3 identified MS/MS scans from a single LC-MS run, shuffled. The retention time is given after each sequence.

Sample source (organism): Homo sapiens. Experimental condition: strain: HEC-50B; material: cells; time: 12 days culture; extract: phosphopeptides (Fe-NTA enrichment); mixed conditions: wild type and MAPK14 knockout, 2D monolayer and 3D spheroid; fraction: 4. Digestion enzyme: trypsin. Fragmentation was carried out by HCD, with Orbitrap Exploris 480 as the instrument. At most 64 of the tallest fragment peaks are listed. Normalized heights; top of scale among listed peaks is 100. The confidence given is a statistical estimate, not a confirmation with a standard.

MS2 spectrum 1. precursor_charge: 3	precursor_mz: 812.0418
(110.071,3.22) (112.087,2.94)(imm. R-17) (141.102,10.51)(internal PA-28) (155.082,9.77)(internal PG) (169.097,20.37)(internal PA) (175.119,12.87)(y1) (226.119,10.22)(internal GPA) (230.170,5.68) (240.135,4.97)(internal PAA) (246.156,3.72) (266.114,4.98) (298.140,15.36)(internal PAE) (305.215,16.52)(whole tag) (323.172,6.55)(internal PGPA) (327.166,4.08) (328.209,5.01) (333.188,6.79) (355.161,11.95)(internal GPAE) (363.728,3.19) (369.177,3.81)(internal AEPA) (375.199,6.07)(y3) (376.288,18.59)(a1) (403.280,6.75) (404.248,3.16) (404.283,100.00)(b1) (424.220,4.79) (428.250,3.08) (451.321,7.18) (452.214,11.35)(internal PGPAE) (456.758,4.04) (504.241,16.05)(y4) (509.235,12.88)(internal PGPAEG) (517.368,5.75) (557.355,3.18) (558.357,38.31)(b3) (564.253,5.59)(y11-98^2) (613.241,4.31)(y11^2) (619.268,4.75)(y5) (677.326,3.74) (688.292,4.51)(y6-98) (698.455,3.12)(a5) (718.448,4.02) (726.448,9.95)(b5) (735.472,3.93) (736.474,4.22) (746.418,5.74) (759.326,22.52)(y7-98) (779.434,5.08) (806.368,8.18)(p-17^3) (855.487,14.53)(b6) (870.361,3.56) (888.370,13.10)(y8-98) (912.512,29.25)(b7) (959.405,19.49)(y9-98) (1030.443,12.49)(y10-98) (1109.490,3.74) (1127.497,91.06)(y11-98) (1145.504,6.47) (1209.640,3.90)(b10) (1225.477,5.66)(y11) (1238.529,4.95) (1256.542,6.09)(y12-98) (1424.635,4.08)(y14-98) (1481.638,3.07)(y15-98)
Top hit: [TMTpro]-VPGPAEGPAEPAAEAS[Phospho]DEAER (high, 99%)
Elution time: 42.7 minutes

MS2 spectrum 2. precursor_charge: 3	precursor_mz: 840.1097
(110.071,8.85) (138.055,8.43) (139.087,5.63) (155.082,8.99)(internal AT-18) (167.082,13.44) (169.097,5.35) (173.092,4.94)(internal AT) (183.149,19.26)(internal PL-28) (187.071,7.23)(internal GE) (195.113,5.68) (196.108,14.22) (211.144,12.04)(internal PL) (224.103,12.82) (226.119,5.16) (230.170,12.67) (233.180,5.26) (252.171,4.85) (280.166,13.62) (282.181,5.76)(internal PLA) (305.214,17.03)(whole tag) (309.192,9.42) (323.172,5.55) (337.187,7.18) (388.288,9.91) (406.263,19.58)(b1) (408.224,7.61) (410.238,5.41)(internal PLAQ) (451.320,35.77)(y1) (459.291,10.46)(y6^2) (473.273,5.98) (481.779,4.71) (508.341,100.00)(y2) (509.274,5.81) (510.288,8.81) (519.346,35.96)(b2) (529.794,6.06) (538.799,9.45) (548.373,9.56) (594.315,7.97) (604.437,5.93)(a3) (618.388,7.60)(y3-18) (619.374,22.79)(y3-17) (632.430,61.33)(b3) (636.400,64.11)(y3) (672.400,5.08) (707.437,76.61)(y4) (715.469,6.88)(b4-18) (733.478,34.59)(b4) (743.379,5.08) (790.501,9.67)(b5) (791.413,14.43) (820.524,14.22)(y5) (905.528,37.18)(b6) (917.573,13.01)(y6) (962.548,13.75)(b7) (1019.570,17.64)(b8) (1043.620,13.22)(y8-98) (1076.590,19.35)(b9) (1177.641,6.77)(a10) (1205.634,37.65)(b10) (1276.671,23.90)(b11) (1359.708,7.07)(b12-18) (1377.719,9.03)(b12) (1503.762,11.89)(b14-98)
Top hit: [TMTpro]-TLLTGDGGGEATGS[Phospho]PLAQGK[TMTpro] (high, 99%)
Elution time: 56.8 minutes

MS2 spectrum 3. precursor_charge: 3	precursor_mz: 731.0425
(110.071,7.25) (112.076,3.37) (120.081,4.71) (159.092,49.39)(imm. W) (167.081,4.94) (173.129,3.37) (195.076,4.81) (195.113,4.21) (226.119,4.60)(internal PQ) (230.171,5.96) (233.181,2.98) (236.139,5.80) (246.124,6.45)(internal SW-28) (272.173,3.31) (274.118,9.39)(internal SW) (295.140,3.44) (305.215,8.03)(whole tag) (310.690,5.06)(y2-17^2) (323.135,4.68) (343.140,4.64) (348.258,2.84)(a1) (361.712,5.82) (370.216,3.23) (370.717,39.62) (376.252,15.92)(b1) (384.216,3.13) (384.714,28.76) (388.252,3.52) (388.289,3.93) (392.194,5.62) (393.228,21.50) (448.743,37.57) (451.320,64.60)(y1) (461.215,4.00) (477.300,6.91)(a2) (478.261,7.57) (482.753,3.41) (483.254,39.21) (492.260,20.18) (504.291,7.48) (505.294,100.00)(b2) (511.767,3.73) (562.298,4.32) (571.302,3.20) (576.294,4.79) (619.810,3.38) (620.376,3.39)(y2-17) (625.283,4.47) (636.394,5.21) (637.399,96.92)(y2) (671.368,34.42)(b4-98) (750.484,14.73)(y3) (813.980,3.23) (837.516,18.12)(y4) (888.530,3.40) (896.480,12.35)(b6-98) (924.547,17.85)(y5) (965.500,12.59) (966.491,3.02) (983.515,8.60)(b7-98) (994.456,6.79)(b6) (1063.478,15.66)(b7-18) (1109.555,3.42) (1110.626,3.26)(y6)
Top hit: [TMTpro]-AEPS[Phospho]PQSWSSLWK[TMTpro] (high, 99%)
Elution time: 75.4 minutes